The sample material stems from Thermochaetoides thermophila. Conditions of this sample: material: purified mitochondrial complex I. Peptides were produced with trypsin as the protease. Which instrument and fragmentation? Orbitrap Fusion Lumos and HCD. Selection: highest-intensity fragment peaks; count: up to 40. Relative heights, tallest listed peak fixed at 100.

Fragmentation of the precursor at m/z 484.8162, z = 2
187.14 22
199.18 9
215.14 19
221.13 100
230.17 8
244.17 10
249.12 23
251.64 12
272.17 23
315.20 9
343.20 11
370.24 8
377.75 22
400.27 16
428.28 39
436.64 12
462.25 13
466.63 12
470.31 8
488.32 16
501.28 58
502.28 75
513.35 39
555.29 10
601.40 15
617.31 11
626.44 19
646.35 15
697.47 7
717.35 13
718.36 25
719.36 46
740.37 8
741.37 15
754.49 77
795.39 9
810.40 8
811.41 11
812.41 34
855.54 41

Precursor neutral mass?
Multiplying (m/z − 1.00728) by 2 gives a neutral mass of 967.618 Da.

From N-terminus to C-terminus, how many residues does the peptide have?
Residue count: 9.

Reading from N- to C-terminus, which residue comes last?
Arginine [R].

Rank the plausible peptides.
- ITGAIIKPR, probability 99%

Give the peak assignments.
187.14 = a2+, 215.14 = b2+, 244.17 = a3+, 272.17 = y2+, 315.20 = a4+, 343.20 = b4+, 377.75 = y7++, 400.27 = y3+, 428.28 = y8++, 513.35 = y4+, 626.44 = y5+, 754.49 = y7+, 855.54 = y8+

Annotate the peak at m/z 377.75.
The ion y7++ accounts for m/z 377.75: the last 7 residues (GAIIKPR), charge 2+.